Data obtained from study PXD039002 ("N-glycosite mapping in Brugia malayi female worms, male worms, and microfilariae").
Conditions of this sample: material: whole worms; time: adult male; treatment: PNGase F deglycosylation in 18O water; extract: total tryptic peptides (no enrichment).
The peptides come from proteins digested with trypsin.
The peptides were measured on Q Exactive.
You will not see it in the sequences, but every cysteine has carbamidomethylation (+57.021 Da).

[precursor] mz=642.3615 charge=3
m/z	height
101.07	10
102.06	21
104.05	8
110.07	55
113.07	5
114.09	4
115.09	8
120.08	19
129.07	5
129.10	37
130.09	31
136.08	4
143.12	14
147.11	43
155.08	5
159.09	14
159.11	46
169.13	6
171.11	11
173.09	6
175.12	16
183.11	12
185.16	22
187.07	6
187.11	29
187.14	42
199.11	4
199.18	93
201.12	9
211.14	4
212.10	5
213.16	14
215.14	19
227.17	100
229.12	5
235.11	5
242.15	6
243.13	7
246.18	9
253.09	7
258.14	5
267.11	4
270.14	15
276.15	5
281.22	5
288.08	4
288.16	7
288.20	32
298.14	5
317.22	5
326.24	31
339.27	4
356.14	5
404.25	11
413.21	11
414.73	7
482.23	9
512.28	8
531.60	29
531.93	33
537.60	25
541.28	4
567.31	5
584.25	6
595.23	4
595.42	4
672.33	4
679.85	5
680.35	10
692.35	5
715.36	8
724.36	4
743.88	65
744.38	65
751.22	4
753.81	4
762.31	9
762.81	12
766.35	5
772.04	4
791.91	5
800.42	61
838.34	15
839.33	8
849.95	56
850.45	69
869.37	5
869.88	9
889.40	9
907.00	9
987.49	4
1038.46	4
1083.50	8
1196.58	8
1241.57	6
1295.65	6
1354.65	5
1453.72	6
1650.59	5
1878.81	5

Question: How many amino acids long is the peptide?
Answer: Residues: 18.

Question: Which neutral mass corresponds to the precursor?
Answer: 1924.063 Da; that is (m/z − 1.00728) times 3.

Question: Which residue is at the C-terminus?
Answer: Lysine, i.e. K.

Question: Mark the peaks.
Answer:
m/z 147.11: y(1)
m/z 246.18: y(2)
m/z 317.22: y(3)
m/z 159.11: y(3)(2+)
m/z 404.25: y(4)
m/z 987.49: y(9)
m/z 679.85: y(12)(2+)
m/z 715.36: y(13)(2+)
m/z 743.88: y(14)(2+)
m/z 800.42: y(15)(2+)
m/z 849.95: y(16)(2+)
m/z 227.17: b(2)
m/z 326.24: b(3)
m/z 129.10: y(1)-H2O
m/z 130.09: y(1)-NH3
m/z 744.38: y(7)-NH3
m/z 791.91: y(15)-NH3(2+)
m/z 199.18: a(2)
m/z 101.07: internal GA-CO
m/z 129.07: internal GA
m/z 143.12: internal LG-CO
m/z 155.08: internal AT-H2O
m/z 171.11: internal LG
m/z 173.09: internal AT
m/z 185.16: internal LV-CO
m/z 201.12: internal LD-CO
m/z 213.16: internal LV
m/z 215.14: internal EL-CO
m/z 229.12: internal LD
m/z 242.15: internal LGA
m/z 243.13: internal EL
m/z 258.14: internal SAV
m/z 356.14: internal PEE
m/z 584.25: internal PEELD
m/z 102.06: imm. E
m/z 850.45: y(16)(2+) iso1

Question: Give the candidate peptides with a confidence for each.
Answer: ILVLGATNRPEELDSAVK (prob. 0.99)

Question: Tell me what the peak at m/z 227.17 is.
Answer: The annotation at m/z 227.17 is b(2), which stands for the first 2 residues (IL), charge 1+.

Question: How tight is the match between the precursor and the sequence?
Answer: The deviation from the calculated m/z of 642.3616 is -0.1 ppm.

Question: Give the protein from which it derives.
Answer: Bm2548, isoform b (Bm2548, A0A1I9G062), residues 340 to 357; number of other genes with the same peptide: 1.

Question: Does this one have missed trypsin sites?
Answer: There are none.